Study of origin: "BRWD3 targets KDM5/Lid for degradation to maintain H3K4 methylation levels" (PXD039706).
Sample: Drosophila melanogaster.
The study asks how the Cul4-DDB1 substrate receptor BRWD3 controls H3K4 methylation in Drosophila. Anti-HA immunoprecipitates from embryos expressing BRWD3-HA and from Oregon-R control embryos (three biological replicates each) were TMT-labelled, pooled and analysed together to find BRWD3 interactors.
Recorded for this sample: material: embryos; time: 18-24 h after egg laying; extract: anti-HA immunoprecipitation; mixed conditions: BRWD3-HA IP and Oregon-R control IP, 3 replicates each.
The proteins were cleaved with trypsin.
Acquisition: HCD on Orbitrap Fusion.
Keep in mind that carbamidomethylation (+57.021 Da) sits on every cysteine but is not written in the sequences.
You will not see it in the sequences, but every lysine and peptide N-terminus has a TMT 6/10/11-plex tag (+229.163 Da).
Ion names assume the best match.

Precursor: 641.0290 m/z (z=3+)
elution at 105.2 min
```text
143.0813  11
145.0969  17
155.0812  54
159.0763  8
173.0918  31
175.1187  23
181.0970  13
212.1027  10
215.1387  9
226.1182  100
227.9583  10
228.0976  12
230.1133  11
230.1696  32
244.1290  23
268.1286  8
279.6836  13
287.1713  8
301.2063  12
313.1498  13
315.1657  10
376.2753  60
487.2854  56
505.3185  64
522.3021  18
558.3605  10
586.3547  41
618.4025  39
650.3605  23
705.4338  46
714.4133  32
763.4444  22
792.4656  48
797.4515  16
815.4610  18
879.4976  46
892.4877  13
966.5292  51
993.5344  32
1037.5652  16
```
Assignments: 487.2854 (b2); 586.3547 (b3); 714.4133 (b4); 993.5344 (y8); 230.1696 (tag ion); 175.1187 (y1); 650.3605 (y5); 763.4444 (y6); 815.4610 (b5); 522.3021 (y4); 797.4515 (b5-H2O); 892.4877 (y7); 301.2063 (b1); 558.3605 (a3)
Likeliest peptide: AWVQTLTELQAYIR 99%
Chemical formula: C86[13C]4H142N21[15N]O24; Calculated mass: 1920.0672 Da; Precursor mass error: -1.0 ppm; Explained intensity: 32%; Bond coverage: 11 of 13; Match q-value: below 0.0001; Source protein: Adenylyl cyclase-associated protein (capt, Q9VPX6); Order not fixed by the main ion series: A11-I13